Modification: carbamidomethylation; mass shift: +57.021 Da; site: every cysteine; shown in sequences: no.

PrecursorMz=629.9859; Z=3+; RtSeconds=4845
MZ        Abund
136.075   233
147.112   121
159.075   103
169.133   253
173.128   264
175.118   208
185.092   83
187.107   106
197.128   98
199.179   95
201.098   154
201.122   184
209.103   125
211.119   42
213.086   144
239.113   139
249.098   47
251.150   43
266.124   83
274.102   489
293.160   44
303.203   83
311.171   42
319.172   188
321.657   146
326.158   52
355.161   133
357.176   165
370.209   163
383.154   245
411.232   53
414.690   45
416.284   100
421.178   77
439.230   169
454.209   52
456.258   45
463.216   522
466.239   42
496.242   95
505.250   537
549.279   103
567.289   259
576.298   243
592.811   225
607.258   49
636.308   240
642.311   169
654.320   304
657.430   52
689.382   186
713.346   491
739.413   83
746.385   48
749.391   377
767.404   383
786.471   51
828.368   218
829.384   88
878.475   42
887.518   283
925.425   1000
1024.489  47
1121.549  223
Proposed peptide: SLTHQSIPVPDAHWSGR 99%
Molecular formula: C83H126N26O25; Calculated monoisotopic mass: 1886.9387 Da; Mass error: -1.5 ppm; Taxon: Glycine max; Order not fixed by the main ion series: S1-L2, T3-H4, S15-G16
Peak labels:
mz,ion
925.425,y8
505.250,y4
463.216,y8^2
713.346,y6
767.404,b7
749.391,b7-18
654.320,b6
173.128,a2
567.289,b5
169.133,PV-28 internal
636.308,b6-18
1121.549,y10
828.368,y7
175.118,y1
319.172,y3
201.122,b2
439.230,b4
642.311,y5
357.176,y6^2
321.657,y5^2
213.086,PD internal
239.113,TH internal
209.103,AH internal
549.279,b5-18
197.128,PV internal
185.092,PD-28 internal
266.124,HQ internal
739.413,a7
411.232,a4
454.209,y8-18^2
607.258,PDAHW internal
1024.489,y9
414.690,y7^2
211.119,TH-28 internal
466.239,HQSI internal

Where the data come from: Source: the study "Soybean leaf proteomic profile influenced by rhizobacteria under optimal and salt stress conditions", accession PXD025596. The origin of the sample is Glycine max. Leaf protein extracted with a plant total protein kit after methanol/acetone washes, tryptic digestion, shotgun LC-MS/MS on Orbitrap, Mascot search against soybean RefSeq. Conditions of this sample: material: leaf; setting: growth chamber, vermiculite; time: 28 days after planting. Cleaved with trypsin. Spectra were acquired on Q Exactive HF.